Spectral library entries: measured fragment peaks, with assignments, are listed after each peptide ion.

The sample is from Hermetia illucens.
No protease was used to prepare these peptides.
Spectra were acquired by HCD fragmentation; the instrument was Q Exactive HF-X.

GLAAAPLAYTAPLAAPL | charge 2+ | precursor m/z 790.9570
136.076 5 imm(Y)
141.102 3 AP-28 internal
143.118 2 a2
169.097 7 AP internal
171.113 4 b2
183.149 7
197.128 4
211.145 7 y2-18
229.155 100 y2
242.151 5 b3
268.165 5
271.139 3
282.181 14 y3-18
285.191 3 a4
300.191 6 y3
313.187 7 b4
339.202 6
353.218 9 y4-18
356.229 6 a5
384.223 6 b5
410.238 3
424.256 4
436.253 5
445.244 4 PLAY internal
481.278 3 b6
507.290 2
523.320 2
528.278 2
546.291 3 PLAYT internal
581.365 2 y6
594.359 4 b7
599.316 5
617.327 4 PLAYTA internal
665.400 4 b8
670.355 2
686.102 2
688.365 3
692.399 8
929.498 2 b10
969.544 3 y10-18
Probability: 0.99